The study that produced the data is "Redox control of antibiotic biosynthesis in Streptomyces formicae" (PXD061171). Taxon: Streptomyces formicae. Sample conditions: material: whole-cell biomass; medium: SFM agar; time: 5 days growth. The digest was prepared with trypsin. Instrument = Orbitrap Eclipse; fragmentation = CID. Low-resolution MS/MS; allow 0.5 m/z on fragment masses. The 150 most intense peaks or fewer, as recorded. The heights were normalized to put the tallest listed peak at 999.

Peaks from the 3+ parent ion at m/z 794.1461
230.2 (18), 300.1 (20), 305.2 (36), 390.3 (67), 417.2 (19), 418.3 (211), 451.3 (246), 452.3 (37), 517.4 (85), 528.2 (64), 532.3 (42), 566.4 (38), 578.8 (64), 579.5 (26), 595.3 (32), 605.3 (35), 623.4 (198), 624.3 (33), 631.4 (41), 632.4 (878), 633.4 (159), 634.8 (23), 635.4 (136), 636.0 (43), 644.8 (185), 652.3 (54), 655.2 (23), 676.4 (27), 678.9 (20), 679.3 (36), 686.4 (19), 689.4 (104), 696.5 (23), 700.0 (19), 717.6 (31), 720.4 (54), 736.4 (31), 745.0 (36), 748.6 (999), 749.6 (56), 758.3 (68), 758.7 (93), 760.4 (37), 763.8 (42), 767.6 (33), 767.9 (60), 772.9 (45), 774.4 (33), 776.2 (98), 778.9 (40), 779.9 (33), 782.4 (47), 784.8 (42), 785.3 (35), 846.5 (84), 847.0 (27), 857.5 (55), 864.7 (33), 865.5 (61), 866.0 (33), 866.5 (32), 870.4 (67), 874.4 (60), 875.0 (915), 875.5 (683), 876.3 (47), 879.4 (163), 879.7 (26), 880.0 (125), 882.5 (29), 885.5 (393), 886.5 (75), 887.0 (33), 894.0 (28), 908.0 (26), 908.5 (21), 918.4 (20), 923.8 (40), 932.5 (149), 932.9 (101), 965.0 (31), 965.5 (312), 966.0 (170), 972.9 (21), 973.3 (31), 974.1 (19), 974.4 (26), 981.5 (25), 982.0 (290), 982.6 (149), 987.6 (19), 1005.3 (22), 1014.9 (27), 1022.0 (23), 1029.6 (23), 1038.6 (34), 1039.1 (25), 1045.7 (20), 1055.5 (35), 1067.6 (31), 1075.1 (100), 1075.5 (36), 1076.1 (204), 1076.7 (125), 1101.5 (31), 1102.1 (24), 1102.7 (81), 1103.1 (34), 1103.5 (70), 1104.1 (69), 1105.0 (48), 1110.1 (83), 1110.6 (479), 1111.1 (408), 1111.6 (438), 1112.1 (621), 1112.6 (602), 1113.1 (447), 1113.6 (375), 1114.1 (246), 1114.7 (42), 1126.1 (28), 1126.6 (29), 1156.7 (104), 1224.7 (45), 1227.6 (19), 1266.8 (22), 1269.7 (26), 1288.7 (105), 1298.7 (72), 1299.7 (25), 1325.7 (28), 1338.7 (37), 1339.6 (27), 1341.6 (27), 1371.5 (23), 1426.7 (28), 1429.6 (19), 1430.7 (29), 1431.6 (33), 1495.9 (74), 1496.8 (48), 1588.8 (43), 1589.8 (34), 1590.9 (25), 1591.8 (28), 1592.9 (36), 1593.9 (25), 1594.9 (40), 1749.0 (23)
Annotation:
y_1 +K(tmtpro) 451.3
y_2 +D 566.4
y_3 +G 623.4
y_5 +TK(tmtpro) 1156.7
y_6 +I 1269.7
y_6^2+ 635.4
y_8 +PE 1495.9
y_8^2+ 748.6
y_9 +V 1594.9
y_10^2+ +P 846.5
y_11 +G 1749.0
y_11^2+ 875.0
y_12^2+ +D 932.5
y_13^2+ +V 982.0
b_1 +(tmtpro)-I 418.3
b_2 +V 517.4
b_3 +D 632.4
b_4 +G 689.4
b_6 +PV 885.5
b_7 +P 982.6
b_9 +EI 1224.7
b_10 +T 1325.7
b_11^2+ +K(tmtpro) 879.4
b_13^2+ +GD 965.5
a_1 390.3
y_1 isotope 452.3
y_3 isotope 624.3
b_3 isotope 633.4
b_6 isotope 886.5
y_8 isotope 1496.8
Candidate: (tmtpro)-IVDGPVPEITK(tmtpro)GDK(tmtpro) (99%)
Mods: a TMTpro tag on the N-terminus, a TMTpro tag on K11 and a TMTpro tag on K14
Mass error: -1.3 ppm
Explained intensity: 40%
Bonds covered: 13 of 13
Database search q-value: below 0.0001
Protein: peptidylprolyl isomerase (KY5_1441c, A0A291Q428)
Measured neutral mass: 2379.416 Da
Residues whose order the peaks leave open: none